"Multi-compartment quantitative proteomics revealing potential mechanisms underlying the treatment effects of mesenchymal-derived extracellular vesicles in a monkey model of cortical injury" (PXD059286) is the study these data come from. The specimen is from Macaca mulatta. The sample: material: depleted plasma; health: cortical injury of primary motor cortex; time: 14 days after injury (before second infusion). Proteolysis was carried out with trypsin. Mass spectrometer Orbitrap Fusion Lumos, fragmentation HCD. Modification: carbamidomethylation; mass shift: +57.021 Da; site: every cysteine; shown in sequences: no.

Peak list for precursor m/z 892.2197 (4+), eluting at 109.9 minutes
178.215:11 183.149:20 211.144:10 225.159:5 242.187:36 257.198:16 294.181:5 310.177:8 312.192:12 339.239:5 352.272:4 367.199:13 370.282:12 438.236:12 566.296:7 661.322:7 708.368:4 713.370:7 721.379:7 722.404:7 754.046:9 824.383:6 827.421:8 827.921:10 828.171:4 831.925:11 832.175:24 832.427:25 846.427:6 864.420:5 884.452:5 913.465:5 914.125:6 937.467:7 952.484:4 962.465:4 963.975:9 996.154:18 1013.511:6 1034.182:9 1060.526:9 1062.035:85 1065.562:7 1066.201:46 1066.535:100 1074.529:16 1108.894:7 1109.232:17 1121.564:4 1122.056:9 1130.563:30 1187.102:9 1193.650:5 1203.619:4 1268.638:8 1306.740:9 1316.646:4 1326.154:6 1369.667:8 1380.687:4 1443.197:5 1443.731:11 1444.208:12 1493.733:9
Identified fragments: internal PI-CO = 183.149, internal PI = 211.144, b2-NH3 = 225.159, b2 = 242.187, internal KK = 257.198, internal PIT-H2O = 294.181, y2 = 310.177, internal PIT = 312.192, internal KPI = 339.239, b3-H2O = 352.272, y3 = 367.199, b3 = 370.282, y4 = 438.236, y5 = 566.296, internal PITFSD = 661.322, y19³⁺ = 708.368, y6 = 713.370, y13²⁺ = 721.379, b12²⁺ = 722.404, y20³⁺ = 754.046, y15²⁺ = 827.421, y15²⁺ 13C = 827.921, y29⁴⁺ = 831.925, y29⁴⁺ 13C = 832.175, y29⁴⁺ 13C2 = 832.427, y25³⁺ = 962.465, y17²⁺ = 963.975, y26³⁺ = 996.154, y18²⁺ = 1013.511, y19²⁺ = 1062.035, y28³⁺ = 1066.201, y28³⁺ 13C = 1066.535, y29³⁺ = 1108.894, y29³⁺ 13C = 1109.232, y20-H2O²⁺ = 1121.564, y20-NH3²⁺ = 1122.056, y20²⁺ = 1130.563, y21²⁺ = 1187.102, b10 = 1193.650, y22²⁺ = 1268.638, b11 = 1306.740, y23²⁺ = 1326.154, y24²⁺ = 1369.667, y25²⁺ = 1443.197, y26²⁺ = 1493.733
Possible peptides:
- LKKPITFSDYIHPVCLPDRETAASLFQAGYK, probability 99%
Chemical formula: C164H253N41O46S
Error: +1.6 ppm
Bonds covered: 19 of 30
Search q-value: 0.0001
Neutral mass: 3564.850 Da
Residues whose order the peaks leave open: L1-K2, P4-I5, C15-L16, P17-D18, R19-L25, Y30-K31